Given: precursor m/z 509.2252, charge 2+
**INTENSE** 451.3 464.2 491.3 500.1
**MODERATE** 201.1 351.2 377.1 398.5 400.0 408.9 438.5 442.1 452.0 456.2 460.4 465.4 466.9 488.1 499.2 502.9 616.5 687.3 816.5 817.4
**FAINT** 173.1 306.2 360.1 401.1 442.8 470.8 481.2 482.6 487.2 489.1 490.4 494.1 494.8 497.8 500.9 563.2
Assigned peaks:
y2	306.2
y3	377.1
y4	464.2
y5	563.2
b2	201.1
b5-H3PO4	456.2
a2	173.1
precursor-H3PO4++	460.4
precursor-H2O++	500.1
Rank 1: LSS[+79.9663]SVSAMR
ID confidence: 50%
Other possibilities: LSSS[+79.9663]VSAMR (45%)
Observed mass: 1016.436 Da

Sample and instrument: The study covers Rattus norvegicus and Mus musculus. Fragment masses are of low resolution, good to about 0.5 m/z.